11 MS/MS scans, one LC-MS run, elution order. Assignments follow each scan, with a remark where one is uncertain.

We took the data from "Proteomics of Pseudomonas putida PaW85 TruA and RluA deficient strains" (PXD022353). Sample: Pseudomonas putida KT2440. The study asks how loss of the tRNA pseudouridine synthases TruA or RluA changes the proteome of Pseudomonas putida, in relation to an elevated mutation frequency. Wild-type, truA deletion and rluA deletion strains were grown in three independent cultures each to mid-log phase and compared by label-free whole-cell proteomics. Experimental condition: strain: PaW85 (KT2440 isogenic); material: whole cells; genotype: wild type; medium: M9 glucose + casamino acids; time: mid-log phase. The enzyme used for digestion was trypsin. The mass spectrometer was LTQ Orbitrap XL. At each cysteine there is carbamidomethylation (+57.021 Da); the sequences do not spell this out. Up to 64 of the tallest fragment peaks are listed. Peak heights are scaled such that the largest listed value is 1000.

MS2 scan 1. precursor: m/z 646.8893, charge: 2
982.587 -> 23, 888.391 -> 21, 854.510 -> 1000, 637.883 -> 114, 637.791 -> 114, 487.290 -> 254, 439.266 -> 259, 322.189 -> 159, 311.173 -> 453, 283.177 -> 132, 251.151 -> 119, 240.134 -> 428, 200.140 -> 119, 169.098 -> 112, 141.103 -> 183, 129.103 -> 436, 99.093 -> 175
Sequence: APAAKPAAKPAATK [55%]; or PAAAKPAAKPAATK [30%]
Another sequence also explains some of the peaks.
Peak annotations (best match):
* 487.290 = y5
* 854.510 = y9
* 982.587 = y10
* 169.098 = b2
* 240.134 = b3
* 311.173 = b4
* 439.266 = b5
* 129.103 = y1-H2O
* 141.103 = a2
* 283.177 = a4
* 637.883 = prec-H2O²⁺
* 200.140 = AK internal

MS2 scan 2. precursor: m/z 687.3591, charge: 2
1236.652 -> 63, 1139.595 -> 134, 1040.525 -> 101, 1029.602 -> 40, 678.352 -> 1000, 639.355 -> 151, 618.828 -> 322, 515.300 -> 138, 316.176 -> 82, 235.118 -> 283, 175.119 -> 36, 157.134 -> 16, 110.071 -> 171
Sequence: HPVVCSAHTPLR [90%]
Formula: C59H96N20O16S
Explained intensity: 86%
Peak annotations:
* 175.119 = y1
* 1040.525 = y9
* 1139.595 = y10
* 1236.652 = y11
* 618.828 = y11²⁺
* 235.118 = b2
* 316.176 = b3-H2O
* 678.352 = prec-H2O²⁺
* 110.071 = imm H

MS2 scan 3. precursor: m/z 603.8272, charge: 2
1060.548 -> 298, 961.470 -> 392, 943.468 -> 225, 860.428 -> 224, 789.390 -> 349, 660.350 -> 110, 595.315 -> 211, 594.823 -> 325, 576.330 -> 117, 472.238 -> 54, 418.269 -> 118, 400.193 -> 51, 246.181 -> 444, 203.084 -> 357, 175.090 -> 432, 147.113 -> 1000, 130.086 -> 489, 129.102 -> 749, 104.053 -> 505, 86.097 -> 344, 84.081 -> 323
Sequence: RQDFIEATVK [99%]
Formula: C53H87N15O17
Explained intensity: 80%
Peak annotations:
* 147.113 = y1
* 246.181 = y2
* 418.269 = y4
* 400.193 = b3
* 660.350 = b5
* 789.390 = b6
* 860.428 = b7
* 961.470 = b8
* 1060.548 = b9
* 129.102 = y1-H2O
* 130.086 = y1-NH3
* 943.468 = b8-H2O
* 472.238 = b8-H2O²⁺
* 594.823 = prec-H2O²⁺
* 595.315 = prec-NH3²⁺
* 84.081 = imm K-NH3
* 86.097 = imm L/I

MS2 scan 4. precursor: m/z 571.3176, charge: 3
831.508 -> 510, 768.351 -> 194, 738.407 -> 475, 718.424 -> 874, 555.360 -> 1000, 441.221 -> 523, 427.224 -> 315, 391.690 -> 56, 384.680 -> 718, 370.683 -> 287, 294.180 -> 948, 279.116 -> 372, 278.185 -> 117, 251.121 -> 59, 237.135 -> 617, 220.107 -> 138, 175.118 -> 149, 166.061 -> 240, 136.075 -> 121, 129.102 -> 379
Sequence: VHHQEHLIYPLAVR [90%]
Formula: C79H122N24O19
Explained intensity: 65%
Peak annotations:
* 175.118 = y1
* 555.360 = y5
* 278.185 = y5²⁺
* 718.424 = y6
* 831.508 = y7
* 738.407 = y12²⁺
* 237.135 = b2
* 768.351 = b6
* 384.680 = b6²⁺
* 441.221 = b7²⁺
* 136.075 = imm Y

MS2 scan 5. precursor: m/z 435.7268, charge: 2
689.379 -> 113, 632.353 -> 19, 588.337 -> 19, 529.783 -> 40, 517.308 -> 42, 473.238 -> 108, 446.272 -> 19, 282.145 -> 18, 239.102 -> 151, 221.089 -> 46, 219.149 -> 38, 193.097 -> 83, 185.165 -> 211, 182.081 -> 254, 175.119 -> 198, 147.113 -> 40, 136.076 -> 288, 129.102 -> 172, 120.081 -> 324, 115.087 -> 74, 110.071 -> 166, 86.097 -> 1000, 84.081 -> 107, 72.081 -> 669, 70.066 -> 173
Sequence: QRFTVGY [65%]; or another sequence or form [35%]
Peak annotations:
* 182.081 = y1
* 239.102 = y2
* 632.353 = b5
* 689.379 = b6
* 72.081 = imm V
* 120.081 = imm F
* 136.076 = imm Y

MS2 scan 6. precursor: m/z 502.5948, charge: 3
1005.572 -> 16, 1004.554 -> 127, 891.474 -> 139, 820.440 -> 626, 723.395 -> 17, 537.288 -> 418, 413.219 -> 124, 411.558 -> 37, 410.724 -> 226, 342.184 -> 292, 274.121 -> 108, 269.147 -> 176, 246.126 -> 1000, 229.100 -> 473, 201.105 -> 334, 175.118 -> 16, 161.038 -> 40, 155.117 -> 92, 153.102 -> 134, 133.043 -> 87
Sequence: CLPMLAPSVPHQR [99%]
Formula: C65H108N20O17S2
Explained intensity: 94%
Peak annotations:
* 175.118 = y1
* 537.288 = y4
* 269.147 = y4²⁺
* 723.395 = y6
* 820.440 = y7
* 410.724 = y7²⁺
* 891.474 = y8
* 1004.554 = y9
* 411.558 = y11³⁺
* 274.121 = b2
* 133.043 = a1
* 246.126 = a2
* 201.105 = PM-CO internal
* 229.100 = PM internal
* 342.184 = LPM internal
* 413.219 = PMLA internal

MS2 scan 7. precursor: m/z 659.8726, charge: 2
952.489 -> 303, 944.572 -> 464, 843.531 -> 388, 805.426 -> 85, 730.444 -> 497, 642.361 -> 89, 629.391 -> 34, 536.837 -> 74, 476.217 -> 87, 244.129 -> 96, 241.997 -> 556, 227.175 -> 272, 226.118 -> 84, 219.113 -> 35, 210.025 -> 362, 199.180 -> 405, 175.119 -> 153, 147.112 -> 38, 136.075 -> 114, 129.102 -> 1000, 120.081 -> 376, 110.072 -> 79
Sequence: MDKTITVLIER [99%]
Formula: C57H103N15O18S
Explained intensity: 30%
Peak annotations:
* 175.119 = y1
* 629.391 = y5
* 730.444 = y6
* 843.531 = y7
* 944.572 = y8
* 536.837 = y9²⁺
* 476.217 = b4

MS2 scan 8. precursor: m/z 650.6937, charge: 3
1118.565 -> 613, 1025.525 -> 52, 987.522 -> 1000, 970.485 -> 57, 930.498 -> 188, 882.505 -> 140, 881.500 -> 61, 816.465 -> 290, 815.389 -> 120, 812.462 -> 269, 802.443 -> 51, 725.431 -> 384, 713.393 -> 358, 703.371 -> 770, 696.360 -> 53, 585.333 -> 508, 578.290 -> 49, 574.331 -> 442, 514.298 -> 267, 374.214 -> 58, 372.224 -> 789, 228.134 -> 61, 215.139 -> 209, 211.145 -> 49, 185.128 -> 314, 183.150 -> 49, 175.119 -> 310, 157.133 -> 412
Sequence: ATSNEQLAPLIVQAAAPGAK [90%]
Formula: C85H144N24O28
Explained intensity: 31%
Peak annotations:
* 372.224 = y4
* 514.298 = y6
* 585.333 = y7
* 713.393 = y8
* 812.462 = y9
* 815.389 = b8
* 1025.525 = b10
* 696.360 = y8-NH3

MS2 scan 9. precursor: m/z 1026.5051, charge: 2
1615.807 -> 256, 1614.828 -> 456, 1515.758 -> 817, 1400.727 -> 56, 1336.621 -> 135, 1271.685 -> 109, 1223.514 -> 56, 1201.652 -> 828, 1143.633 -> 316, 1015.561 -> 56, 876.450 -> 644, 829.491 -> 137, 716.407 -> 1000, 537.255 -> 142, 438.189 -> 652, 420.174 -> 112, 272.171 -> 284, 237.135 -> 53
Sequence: NWHVDEQGAWLPFSIPR [99%]
Formula: C96H134N26O25
Explained intensity: 82%
Peak annotations:
* 272.171 = y2
* 716.407 = y6
* 829.491 = y7
* 1015.561 = y8
* 1143.633 = y10
* 1271.685 = y11
* 1400.727 = y12
* 1515.758 = y13
* 1614.828 = y14
* 876.450 = y15²⁺
* 438.189 = b3
* 537.255 = b4
* 1223.514 = b10
* 1336.621 = b11
* 420.174 = b3-H2O
* 237.135 = HV internal

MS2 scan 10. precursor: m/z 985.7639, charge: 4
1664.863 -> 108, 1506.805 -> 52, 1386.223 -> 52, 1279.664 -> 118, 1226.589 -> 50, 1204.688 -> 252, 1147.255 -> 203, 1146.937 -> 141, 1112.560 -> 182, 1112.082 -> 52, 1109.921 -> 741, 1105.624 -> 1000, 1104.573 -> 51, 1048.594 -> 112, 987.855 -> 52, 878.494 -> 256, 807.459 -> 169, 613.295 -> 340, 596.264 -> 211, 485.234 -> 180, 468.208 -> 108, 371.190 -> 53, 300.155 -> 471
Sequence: LADANQPFDVVTLHEQLDKEGLSSQVGGLAYLAELAK [90%]
Formula: C175H279N45O58
Explained intensity: 80%
Peak annotations:
* 807.459 = y7
* 878.494 = y8
* 1048.594 = y10
* 1105.624 = y11
* 1204.688 = y12
* 1506.805 = y15
* 1109.921 = y31³⁺
* 300.155 = b3
* 371.190 = b4
* 485.234 = b5
* 613.295 = b6
* 468.208 = b5-NH3
* 596.264 = b6-NH3

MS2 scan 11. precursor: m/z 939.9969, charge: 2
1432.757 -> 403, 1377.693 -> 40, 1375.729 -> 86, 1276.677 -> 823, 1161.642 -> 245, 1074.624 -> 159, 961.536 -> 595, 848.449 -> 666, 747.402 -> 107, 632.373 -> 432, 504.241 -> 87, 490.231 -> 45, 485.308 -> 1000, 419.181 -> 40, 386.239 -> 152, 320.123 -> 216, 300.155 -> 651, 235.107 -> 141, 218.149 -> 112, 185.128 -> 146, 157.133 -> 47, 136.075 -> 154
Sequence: LADFGVDSLITDFPGLAK [99%]
Formula: C87H135N19O27
Explained intensity: 91%
Peak annotations:
* 218.149 = y2
* 485.308 = y5
* 632.373 = y6
* 747.402 = y7
* 848.449 = y8
* 961.536 = y9
* 1074.624 = y10
* 1161.642 = y11
* 1276.677 = y12
* 1375.729 = y13
* 1432.757 = y14
* 185.128 = b2
* 300.155 = b3
* 504.241 = b5
* 157.133 = a2
* 320.123 = DFG internal